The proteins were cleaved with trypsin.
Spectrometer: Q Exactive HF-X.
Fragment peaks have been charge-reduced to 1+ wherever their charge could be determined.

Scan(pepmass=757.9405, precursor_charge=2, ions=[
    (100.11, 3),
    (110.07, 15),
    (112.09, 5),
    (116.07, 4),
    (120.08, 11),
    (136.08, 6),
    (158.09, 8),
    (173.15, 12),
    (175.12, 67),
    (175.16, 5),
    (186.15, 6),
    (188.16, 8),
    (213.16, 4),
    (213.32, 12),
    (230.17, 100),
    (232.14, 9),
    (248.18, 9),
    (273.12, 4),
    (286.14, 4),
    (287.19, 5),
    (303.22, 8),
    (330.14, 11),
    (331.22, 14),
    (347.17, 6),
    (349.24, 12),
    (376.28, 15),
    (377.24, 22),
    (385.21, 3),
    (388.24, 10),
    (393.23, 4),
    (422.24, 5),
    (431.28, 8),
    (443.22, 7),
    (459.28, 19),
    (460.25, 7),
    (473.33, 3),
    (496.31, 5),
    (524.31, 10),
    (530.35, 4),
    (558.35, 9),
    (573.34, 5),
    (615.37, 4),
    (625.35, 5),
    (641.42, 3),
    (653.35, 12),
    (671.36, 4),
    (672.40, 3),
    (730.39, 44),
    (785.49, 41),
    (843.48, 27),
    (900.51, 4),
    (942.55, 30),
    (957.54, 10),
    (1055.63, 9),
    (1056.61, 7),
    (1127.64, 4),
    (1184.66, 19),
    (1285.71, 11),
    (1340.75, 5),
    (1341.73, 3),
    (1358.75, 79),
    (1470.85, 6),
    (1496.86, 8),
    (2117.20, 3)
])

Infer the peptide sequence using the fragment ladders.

At charge 2+, a precursor m/z of 757.9405 gives a neutral mass of 1513.866 Da.

Here is the y series, read from the C-terminus and starting from water plus a proton (19.018):
y1 175.12: +156.10 = R
y3 347.17: +172.05 = a gap that could be D + G
y4 460.25: +113.08 = L/I
y5 573.34: +113.09 = L/I
y6 672.40: +99.06 = V
y7 785.49: +113.09 = L/I
y8 900.51: +115.02 = D
y9 957.54: +57.03 = G
y10 1056.61: +99.07 = V
y11 1127.64: +71.03 = A
y12 1184.66: +57.02 = G
The whole peptide (MH+) lies 330.21 above the last y ion, matching T with the terminal +229.16

b ladder as read from the N-terminus, with a proton (1.007) as the base:
b1 331.22: +330.21 = T with the terminal +229.16
b2 388.24: +57.02 = G
b3 459.28: +71.04 = A
b4 558.35: +99.07 = V
b5 615.37: +57.02 = G
b6 730.39: +115.02 = D
b7 843.48: +113.09 = L/I
b8 942.55: +99.07 = V
b9 1055.63: +113.08 = L/I
b 1340.75: +285.12 = a gap that this step does not resolve
Gap from the last b ion to MH+ - H2O: 156.11 = R

Result: [TMT6plex]-TGAVGDLVLL[172.05]R, incomplete where a mass is shown. Each L may be isoleucine.

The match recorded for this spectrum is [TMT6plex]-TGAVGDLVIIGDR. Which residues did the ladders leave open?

172.05 Da is GD, whose residues add up to 172.048.
Peptide mass: 1513.867 Da (calculated).

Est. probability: 99%
Explained peaks: 175.12 [y1], 347.17 [y3], 460.25 [y4], 573.34 [y5], 672.40 [y6], 785.49 [y7], 900.51 [y8], 957.54 [y9], 1056.61 [y10], 1127.64 [y11], 1184.66 [y12], 331.22 [b1], 388.24 [b2], 459.28 [b3], 558.35 [b4], 615.37 [b5], 730.39 [b6], 843.48 [b7], 942.55 [b8], 1055.63 [b9], 1340.75 [b12], 158.09 [y1-NH3], 273.12 [y2-NH3], 330.14 [y3-NH3], 443.22 [y4-NH3], 303.22 [a1], 431.28 [a3], 530.35 [a4], 213.16 [LV internal], 286.14 [GDL internal], 385.21 [VGDL internal], 112.09 [R-NH3 immonium], 230.17 [whole tag]